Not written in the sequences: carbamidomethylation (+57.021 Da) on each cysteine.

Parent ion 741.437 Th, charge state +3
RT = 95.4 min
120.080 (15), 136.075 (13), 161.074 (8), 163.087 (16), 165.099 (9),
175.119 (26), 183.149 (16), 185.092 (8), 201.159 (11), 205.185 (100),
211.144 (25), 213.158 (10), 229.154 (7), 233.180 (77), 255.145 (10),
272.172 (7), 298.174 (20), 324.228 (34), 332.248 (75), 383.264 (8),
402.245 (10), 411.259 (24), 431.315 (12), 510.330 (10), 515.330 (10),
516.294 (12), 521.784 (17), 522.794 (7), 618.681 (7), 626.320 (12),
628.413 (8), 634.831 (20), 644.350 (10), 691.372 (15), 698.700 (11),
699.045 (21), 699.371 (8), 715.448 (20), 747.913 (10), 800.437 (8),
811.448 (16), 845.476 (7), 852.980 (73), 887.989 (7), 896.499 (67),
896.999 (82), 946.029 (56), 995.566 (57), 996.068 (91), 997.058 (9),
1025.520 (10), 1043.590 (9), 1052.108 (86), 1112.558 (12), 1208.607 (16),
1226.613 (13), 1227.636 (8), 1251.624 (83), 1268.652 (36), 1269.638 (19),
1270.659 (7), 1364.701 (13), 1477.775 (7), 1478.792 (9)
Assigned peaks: {"205.185": "a2", "996.068": "y17++ iso1", "1052.108": "y18++", "1251.624": "y10-NH3", "896.999": "y15++ iso1", "233.180": "b2", "332.248": "b3", "852.980": "y14++", "896.499": "y15++", "995.566": "y17++", "946.029": "y16++", "1268.652": "y10", "324.228": "internal-PIL", "175.119": "y1", "211.144": "internal-PI", "411.259": "internal-SPIL", "634.831": "y10++", "298.174": "internal-SPI", "521.784": "y8++", "183.149": "internal-PI-CO", "691.372": "y11++", "120.080": "imm. F", "1364.701": "y11-NH3", "431.315": "b4", "516.294": "y4", "626.320": "y10-NH3++", "644.350": "y5", "213.158": "internal-IV", "255.145": "y2-NH3", "1025.520": "y8-NH3", "747.913": "y12++", "1043.590": "y18-NH3++", "185.092": "internal-SP", "887.989": "y15-NH3++", "272.172": "y2"}
Possible peptides:
- (+32.06)-SIVVSPILIPENQRQPFPR | very likely
Elemental formula: C102H164[2H]4N28O27
Bonds covered: 13 of 18
Order not fixed by the main ion series: P6-I7, P10-E11, N12-R14, P16-F17

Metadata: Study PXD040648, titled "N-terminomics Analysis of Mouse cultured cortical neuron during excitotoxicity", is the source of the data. The origin of the sample is Mus musculus. Recorded for this sample: strain: C57BL/6; material: primary cortical neurons (embryonic, 7 days in vitro); medium: neurobasal medium with B27; extract: N-terminal peptide enrichment (TAILS); fraction: fraction 2. Cleaved with trypsin. For these measurements the instrument was LTQ Orbitrap and fragmentation was done by HCD.